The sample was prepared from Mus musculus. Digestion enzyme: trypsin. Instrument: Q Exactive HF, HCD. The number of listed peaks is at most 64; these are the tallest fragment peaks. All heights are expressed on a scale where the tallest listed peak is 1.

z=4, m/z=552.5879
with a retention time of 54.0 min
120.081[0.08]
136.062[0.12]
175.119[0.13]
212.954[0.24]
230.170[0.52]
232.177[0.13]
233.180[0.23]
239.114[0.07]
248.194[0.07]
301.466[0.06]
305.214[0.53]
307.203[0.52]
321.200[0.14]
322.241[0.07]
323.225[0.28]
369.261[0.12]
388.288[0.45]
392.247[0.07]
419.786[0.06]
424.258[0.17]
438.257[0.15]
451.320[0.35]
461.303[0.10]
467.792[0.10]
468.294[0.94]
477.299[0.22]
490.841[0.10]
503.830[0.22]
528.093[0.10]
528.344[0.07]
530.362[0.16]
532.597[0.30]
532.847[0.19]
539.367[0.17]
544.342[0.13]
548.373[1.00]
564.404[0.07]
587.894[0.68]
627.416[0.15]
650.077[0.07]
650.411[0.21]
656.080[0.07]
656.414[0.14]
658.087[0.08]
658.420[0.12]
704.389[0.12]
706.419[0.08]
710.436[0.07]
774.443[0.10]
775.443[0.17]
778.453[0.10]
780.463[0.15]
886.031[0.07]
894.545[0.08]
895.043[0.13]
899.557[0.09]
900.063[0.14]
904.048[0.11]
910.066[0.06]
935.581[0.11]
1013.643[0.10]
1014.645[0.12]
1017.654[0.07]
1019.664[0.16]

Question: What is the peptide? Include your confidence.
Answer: [TMTpro]-K[TMTpro]ES[Phospho]PPK[TMTpro]PK[TMTpro]
ID confidence: high

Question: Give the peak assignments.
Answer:
mz,ion
451.320,y1 +K[TMTpro]
548.373,y2 +P
490.841,y3++ +K[TMTpro]
539.367,y4++ +P
587.894,y5++ +P
369.261,b1++ +[TMTpro]-K[TMTpro]
530.362,y2-H2O
935.581,b3-H3PO4
468.294,b3-H3PO4++
528.093,prec-H3PO4++++
627.416,internal PPK[TMTpro]
305.214,cleaved tag
528.344,prec-H3PO4++++ iso1

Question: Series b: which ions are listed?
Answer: b1.

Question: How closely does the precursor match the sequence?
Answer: Calculation gives m/z 552.5881, hence an error of -0.4 ppm.